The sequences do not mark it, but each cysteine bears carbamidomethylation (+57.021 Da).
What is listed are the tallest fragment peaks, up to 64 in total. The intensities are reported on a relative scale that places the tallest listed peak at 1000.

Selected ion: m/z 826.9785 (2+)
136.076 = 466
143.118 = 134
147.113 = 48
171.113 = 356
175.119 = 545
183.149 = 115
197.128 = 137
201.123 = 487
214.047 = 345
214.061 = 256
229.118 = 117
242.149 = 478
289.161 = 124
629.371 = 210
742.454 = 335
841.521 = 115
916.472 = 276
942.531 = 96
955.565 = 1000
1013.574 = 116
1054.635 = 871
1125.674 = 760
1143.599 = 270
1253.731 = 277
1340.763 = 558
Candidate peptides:
- VAAASQAVNVINLLGGR	0.99
Chemical formula: C71H125N23O22
Mass error: +3.3 ppm
Intensity explained: 68%
Neutral mass: 1651.942 Da
Residues whose order the peaks leave open: V1-A2, N12-L14
Fragment assignments: 143.118 is a2 | 171.113 is b2 | 175.119 is y1 | 242.149 is b3 | 289.161 is y3 | 629.371 is y6 | 742.454 is y7 | 841.521 is y8 | 955.565 is y9 | 1054.635 is y10 | 1125.674 is y11 | 1253.731 is y12 | 1340.763 is y13

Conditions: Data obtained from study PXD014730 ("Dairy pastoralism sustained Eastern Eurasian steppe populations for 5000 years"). The sample: organism: Homo sapiens (ancient); material: dental calculus; extract: demineralized, SP3 protein extraction. The digestion used trypsin. The peptides were measured on Q Exactive.